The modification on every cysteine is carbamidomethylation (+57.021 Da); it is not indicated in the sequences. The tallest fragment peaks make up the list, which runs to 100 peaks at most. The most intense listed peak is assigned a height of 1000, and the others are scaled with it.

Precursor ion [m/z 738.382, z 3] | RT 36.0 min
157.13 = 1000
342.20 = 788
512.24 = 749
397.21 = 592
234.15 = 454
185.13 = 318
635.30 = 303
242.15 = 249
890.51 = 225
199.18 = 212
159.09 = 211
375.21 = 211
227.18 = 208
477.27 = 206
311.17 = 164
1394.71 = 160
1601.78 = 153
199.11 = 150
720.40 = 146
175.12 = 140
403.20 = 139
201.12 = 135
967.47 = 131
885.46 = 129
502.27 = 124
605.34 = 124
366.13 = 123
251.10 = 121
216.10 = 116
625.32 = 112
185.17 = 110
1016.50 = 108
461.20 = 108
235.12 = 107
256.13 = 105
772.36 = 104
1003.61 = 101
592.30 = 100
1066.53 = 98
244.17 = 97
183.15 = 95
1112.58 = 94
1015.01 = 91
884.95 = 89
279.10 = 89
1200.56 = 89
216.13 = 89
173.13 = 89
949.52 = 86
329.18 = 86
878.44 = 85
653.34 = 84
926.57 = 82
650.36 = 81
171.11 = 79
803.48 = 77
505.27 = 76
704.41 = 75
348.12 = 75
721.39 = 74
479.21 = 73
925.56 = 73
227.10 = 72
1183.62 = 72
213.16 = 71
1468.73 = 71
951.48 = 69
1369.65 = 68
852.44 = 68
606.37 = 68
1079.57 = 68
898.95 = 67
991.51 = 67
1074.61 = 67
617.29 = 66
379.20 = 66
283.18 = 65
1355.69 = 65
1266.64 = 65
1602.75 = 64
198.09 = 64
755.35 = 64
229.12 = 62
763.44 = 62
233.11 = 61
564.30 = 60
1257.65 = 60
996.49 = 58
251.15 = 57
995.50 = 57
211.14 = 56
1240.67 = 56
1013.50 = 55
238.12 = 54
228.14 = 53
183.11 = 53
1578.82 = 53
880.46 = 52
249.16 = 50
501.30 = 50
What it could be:
  AIGASLVDMDKVQLHPTGFVD | 98%
Elemental formula: C98H157N25O31S
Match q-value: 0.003
Species: Trichuris suis
Precursor neutral mass: 2212.124 Da
Peptide ends: one end was not made by the enzyme
Stretches of unproven order: A1-I2, A4-V7, D8-M9, P16-F19, V20-D21
Fragment ions: 157.13 -> a2, 185.13 -> b2, 198.09 -> int(GAS-H2O), 216.10 -> int(GAS), 233.11 -> y2, 238.12 -> int(PTG-H2O), 242.15 -> b3, 256.13 -> int(PTG), 329.18 -> int(IGAS), 403.20 -> int(PTGF), 502.27 -> int(PTGFV), 592.30 -> b12-NH3++, 617.29 -> y6-H2O, 635.30 -> y6, 721.39 -> b14++, 772.36 -> y7, 880.46 -> b17-NH3++, 885.46 -> y8, 898.95 -> y16-NH3++, 995.50 -> y9-H2O, 996.49 -> y9-NH3, 1013.50 -> y9, 1015.01 -> y19++, 1112.58 -> y10, 1183.62 -> b12-NH3, 1240.67 -> y11, 1355.69 -> y12, 1468.73 -> y13-H2O, 1578.82 -> b15, 1601.78 -> y14

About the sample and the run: Organism of origin: Trichuris suis. The digest was prepared with trypsin. Spectra were acquired on Q Exactive.